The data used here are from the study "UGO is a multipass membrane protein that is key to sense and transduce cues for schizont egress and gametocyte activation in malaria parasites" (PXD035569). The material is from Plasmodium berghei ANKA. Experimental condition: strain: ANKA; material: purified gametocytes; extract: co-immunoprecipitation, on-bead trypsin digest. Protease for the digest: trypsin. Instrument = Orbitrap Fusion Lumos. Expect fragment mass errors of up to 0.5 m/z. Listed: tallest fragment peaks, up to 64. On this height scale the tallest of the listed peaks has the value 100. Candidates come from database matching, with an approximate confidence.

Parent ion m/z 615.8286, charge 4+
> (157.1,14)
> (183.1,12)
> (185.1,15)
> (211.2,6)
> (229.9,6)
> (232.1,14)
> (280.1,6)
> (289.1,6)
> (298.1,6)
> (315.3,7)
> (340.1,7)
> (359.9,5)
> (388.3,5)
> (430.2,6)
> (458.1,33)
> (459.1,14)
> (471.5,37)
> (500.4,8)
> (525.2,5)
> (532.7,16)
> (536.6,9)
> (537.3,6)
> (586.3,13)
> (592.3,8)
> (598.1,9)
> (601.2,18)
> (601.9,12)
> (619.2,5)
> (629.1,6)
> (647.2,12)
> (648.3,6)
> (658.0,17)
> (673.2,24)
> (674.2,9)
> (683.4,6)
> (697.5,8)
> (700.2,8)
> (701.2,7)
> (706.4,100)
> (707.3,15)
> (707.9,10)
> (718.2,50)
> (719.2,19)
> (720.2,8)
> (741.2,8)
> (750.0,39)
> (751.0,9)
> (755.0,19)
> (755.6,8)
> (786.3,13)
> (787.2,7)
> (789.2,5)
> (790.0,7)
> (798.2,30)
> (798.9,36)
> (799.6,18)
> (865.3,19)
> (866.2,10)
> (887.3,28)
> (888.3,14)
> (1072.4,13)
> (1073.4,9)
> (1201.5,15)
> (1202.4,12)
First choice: C(+57.02)KVTSAAFPSPIEK(+57.02)TISKPEGR - likely, 80% / C(+57.02)KVTSAAFPSPIE(+57.02)KTISKPEGR - unlikely, 10%
The doubt is over which residue is modified.
Fragment ions under the best match: 232.1 = y2, 289.1 = b2, 458.1 = y4, 459.1 = y4 isotope, 471.5 = y12+++, 500.4 = y13+++, 532.7 = y14+++, 586.3 = y5, 601.2 = y10++, 619.2 = a6, 647.2 = b6, 648.3 = b6 isotope, 658.0 = y11++ or y18+++, 673.2 = y6, 674.2 = y6 isotope, 700.2 = b7-H2O, 706.4 = y12++, 718.2 = b7, 719.2 = b7 isotope, 750.0 = y13++, 786.3 = y7, 789.2 = y14-H2O++, 798.9 = y14++, 865.3 = b8, 866.2 = b8 isotope, 887.3 = y8, 888.3 = y8 isotope, 1072.4 = y9, 1073.4 = y9 isotope, 1201.5 = y10, 1202.4 = y10 isotope